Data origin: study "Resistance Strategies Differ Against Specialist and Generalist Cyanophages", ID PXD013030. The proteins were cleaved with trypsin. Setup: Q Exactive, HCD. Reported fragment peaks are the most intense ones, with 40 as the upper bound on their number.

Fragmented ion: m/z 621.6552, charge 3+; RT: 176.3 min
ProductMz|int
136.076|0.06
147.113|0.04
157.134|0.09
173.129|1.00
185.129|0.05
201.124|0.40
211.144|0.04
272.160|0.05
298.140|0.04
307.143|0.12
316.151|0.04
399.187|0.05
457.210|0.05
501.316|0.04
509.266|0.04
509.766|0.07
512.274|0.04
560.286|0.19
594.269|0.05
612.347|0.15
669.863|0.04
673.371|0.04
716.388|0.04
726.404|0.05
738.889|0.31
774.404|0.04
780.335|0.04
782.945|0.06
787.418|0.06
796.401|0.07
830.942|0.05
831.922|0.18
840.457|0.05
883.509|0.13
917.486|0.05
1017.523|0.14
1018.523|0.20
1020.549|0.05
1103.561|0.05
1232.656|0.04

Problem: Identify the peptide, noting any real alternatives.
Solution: SLADPLMDHPLLPGVC(+57.02)K
Match probability: 0.99

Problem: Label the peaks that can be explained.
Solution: 147.113 [y1], 157.134 [int LA-CO], 173.129 [a2], 185.129 [int LA], 201.124 [b2], 211.144 [int PL], 272.160 [b3], 307.143 [y2], 457.210 [int DPLM], 560.286 [y5], 594.269 [int PLMDH], 673.371 [y6], 738.889 [y13^2], 796.401 [y14^2], 831.922 [y15^2], 883.509 [y8]